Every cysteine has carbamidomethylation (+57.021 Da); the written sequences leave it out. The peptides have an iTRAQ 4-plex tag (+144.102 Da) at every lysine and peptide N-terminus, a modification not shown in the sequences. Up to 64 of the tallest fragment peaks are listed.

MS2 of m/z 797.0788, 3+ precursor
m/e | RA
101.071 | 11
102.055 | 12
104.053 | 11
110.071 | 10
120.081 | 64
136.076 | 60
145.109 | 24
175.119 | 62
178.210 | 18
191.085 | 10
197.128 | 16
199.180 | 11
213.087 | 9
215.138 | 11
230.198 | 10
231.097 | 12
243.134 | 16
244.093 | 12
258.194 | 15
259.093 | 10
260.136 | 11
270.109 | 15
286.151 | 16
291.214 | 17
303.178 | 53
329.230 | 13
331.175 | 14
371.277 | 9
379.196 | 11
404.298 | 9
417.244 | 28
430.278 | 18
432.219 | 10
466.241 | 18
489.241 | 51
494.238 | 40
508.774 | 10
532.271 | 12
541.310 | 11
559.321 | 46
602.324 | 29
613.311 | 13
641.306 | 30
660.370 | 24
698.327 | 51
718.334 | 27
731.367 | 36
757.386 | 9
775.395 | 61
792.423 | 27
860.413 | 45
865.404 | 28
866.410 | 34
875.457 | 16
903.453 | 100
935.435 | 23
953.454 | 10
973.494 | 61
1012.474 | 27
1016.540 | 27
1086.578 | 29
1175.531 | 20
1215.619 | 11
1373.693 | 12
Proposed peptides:
1. IATETDQIGTEIIEELGEQR, high, 99%
Mass error: +0.2 ppm
Share of listed intensity explained: 56%
Backbone bonds with an ion: 18 of 19
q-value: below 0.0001
Protein match: Vesicle transport through interaction with t-SNAREs homolog 1B (Vti1b, O88384)
Protein positions: 152-171
Taxon: Mus musculus
Measured neutral mass: 2388.215 Da
Residues whose order the peaks leave open: G9-T10
Peaks accounted for: immonium Q (101.071); immonium E (102.055); whole tag (145.109); y1 (175.119); TE-H2O internal (213.087); EI-CO internal (215.138); a1 (230.198); TE internal (231.097); EI internal (243.134); DQ internal (244.093); b1 (258.194); EE internal (259.093); y2-NH3 (286.151); y2 (303.178); b2 (329.230); b3 (430.278); y3 (432.219); y4 (489.241); b4-H2O (541.310); b4 (559.321); y5 (602.324); b5 (660.370); y6 (731.367); b6-H2O (757.386); b6 (775.395); y7 (860.413); a7 (875.457); b7 (903.453); y8 (973.494); b8 (1016.540); y9 (1086.578); y10 (1215.619); y12 (1373.693)

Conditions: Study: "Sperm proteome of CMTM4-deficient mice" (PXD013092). Species sampled: Mus musculus. Proteins were digested with trypsin. The mass spectrometer used for acquisition was Q Exactive.